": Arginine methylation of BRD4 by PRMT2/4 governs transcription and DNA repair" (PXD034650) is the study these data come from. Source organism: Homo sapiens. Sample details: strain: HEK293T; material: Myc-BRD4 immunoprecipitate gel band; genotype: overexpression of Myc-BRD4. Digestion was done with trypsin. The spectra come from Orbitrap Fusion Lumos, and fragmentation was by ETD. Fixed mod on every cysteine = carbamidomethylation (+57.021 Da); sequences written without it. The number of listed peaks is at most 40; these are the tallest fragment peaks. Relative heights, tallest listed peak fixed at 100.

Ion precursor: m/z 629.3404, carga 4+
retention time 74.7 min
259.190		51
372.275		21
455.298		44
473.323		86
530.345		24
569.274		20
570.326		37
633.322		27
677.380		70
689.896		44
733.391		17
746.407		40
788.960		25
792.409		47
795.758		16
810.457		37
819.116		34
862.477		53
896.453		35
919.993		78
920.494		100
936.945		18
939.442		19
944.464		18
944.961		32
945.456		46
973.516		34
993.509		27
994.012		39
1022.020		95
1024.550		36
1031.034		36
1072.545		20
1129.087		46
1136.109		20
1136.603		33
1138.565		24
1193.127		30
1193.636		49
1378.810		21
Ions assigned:
259.19,z2 +KK
372.28,z3 +I
473.32,z4 +T
530.35,z5 +G
677.38,z6 +M[Oxidation]
792.41,z7 +D
939.44,z8 +M[Oxidation]
569.27,z10++ +TP
633.32,z11++ +K
746.41,z13++ +II
810.46,z14++ +K
973.52,z16++ +YY
1031.03,z17++ +D
1136.11,z19++ +LP
455.30,c4
570.33,c5 +D
733.39,c6 +Y
896.45,c7 +Y
1024.55,c8 +K
1378.81,c11 +IIK
788.96,c13++ +TP
862.48,c14++ +M[Oxidation]
919.99,c15++ +D
993.51,c16++ +M[Oxidation]
1022.02,c17++ +G
1072.55,c18++ +T
1129.09,c19++ +I
1193.13,c20++ +K
795.76,c20+++
920.49,c15++ 13C
994.01,c16++ 13C
1136.60,z19++ 13C
1193.64,c20++ 13C
Rank 1: LNLPDYYKIIKTPM[Oxidation]DM[Oxidation]GTIKK (confidence 99%)
Matched intensity: 86%
Protein: Bromodomain-containing protein 4 (BRD4, O60885)
Protein positions: 92-112
Neutral mass: 2513.332 Da